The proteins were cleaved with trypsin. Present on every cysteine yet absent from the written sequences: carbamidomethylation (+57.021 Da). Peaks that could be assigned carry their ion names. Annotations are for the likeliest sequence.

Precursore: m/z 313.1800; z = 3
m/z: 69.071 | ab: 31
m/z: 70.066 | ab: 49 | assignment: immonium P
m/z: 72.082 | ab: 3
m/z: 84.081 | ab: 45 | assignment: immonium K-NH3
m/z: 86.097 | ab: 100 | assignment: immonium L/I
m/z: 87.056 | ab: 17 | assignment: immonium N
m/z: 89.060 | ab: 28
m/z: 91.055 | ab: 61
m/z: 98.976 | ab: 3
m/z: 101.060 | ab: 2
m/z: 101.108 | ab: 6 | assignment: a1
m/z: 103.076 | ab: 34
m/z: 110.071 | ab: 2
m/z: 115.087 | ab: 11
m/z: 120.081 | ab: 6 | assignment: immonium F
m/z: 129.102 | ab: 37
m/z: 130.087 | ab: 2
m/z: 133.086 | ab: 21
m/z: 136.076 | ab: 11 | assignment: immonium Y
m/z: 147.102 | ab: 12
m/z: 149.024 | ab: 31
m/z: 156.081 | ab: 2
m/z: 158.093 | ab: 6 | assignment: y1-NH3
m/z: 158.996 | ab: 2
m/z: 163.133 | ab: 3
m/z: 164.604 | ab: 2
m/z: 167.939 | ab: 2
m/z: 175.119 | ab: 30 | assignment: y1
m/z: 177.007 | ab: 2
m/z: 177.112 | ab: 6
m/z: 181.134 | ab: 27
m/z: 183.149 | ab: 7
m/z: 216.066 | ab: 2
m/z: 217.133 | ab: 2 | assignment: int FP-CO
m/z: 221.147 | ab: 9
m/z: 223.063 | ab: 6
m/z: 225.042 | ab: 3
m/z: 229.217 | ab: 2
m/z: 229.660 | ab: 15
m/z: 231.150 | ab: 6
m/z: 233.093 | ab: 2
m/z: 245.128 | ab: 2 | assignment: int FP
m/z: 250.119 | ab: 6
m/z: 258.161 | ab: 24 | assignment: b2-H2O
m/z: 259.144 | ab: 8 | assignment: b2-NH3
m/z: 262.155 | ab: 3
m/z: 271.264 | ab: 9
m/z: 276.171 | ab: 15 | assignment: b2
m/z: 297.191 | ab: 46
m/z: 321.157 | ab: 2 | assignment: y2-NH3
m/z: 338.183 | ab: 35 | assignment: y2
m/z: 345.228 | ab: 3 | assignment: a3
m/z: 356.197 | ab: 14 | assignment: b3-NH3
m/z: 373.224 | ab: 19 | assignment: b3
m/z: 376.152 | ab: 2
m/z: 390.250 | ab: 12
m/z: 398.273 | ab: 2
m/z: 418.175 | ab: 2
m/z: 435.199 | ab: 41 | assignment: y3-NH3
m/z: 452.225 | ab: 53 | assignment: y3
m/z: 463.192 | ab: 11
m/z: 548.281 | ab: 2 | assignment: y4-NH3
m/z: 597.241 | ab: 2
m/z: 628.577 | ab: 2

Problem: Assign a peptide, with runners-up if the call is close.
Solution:
#1 KFPINYR (prob. 99%)

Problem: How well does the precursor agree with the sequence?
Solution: Using the theoretical m/z of 313.1800, one obtains an error of 0.0 ppm.

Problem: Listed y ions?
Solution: y1, y2 and y3.

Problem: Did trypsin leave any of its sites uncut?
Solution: After K1; 1 in total.